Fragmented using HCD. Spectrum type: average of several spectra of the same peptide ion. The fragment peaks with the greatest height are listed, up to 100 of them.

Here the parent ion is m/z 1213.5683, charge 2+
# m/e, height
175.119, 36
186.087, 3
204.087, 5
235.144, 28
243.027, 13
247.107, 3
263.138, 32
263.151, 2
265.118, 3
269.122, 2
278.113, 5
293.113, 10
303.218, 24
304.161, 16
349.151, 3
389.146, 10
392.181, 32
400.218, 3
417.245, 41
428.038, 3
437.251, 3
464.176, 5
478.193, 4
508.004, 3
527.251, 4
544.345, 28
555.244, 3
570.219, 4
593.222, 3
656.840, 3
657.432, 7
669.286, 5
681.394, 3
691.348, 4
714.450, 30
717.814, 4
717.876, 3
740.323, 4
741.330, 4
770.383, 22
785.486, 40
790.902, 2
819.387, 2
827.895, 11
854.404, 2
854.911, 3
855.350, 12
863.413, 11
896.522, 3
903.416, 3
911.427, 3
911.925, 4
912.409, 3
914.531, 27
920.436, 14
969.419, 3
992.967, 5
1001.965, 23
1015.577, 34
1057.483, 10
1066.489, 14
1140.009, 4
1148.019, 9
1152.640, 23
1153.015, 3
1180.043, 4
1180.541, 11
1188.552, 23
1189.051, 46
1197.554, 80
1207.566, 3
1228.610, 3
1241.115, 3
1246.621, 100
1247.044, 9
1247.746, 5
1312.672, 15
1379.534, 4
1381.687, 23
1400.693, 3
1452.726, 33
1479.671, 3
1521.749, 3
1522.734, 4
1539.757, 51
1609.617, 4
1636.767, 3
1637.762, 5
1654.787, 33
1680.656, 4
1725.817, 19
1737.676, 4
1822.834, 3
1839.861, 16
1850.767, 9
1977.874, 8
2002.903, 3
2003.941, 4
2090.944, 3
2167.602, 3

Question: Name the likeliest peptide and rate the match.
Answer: VYEY[Methyl]NADSASC[Carbamidomethyl]HTEAGLI[Methyl]LER [firm]

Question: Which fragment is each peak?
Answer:
  175.119 y1+
  186.087 int. NA
  235.144 a2+
  263.138 b2+
  265.118 int. YE-CO
  293.113 int. YE
  304.161 y2+
  392.181 b3+
  400.218 y3-NH3+
  417.245 y3+
  478.193 int. Y[Methyl]NAD
  544.345 y4+
  656.840 y11++
  657.432 y5+
  691.348 y12-H2O++
  714.450 y6+
  770.383 y14-H2O++
  785.486 y7+
  827.895 y15-H2O++
  863.413 y16-H2O++
  896.522 y8-H2O+
  914.531 y8+
  920.436 y17-H2O++
  1015.577 y9+
  1152.640 y10+
  1312.672 y11+
  1381.687 y12-H2O+
  1452.726 y13-H2O+
  1539.757 y14-H2O+
  1654.787 y15-H2O+
  1725.817 y16-H2O+
  1839.861 y17-H2O+

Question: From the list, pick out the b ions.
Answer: b2 and b3.